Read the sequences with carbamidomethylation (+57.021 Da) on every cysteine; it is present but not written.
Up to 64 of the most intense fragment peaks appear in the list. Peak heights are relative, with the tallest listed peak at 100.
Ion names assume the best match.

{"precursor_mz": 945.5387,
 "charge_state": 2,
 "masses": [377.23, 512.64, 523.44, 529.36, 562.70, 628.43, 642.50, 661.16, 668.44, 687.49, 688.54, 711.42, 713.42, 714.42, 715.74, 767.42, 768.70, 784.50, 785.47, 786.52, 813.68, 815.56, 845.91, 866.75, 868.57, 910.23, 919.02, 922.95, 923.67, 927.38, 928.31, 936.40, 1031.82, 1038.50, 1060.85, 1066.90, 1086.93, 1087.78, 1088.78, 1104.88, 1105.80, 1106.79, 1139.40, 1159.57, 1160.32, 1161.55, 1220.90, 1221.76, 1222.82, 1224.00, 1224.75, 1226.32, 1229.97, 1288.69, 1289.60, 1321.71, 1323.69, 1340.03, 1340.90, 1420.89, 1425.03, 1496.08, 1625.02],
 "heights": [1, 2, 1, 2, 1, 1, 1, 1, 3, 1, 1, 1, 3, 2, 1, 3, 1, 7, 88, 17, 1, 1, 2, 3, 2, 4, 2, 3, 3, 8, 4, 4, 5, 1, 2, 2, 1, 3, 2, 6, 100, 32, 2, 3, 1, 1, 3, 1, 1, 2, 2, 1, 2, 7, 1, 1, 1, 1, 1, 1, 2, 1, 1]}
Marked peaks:
668.44 → y6
866.75 → y8
1105.80 → y11
1220.90 → y12
785.47 → b7
1087.78 → y11-H2O
936.40 → b9-NH3
786.52 → b7 13C
1106.79 → y11 13C
1221.76 → y12 13C
Rank 1: VR[Label:13C(6)15N(4)]EAGFDPAAVVVVATIR[Label:13C(6)15N(4)] (0.99)
Elemental formula: C72[13C]12H140N16[15N]8O24
Mass error: -0.5 ppm
Cleavages seen: 4 of 17
Measured neutral mass: 1889.063 Da

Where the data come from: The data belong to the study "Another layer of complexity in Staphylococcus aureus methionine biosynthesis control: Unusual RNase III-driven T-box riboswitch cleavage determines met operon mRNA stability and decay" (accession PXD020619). Taxon: Staphylococcus aureus subsp. aureus str. Newman. Sample conditions: strain: Newman; material: cells; medium: chemically defined medium without methionine; treatment: methionine addition after methionine deprivation; dose: 10 mM methionine. The digest was prepared with trypsin. Fragment tolerance: 0.5 m/z.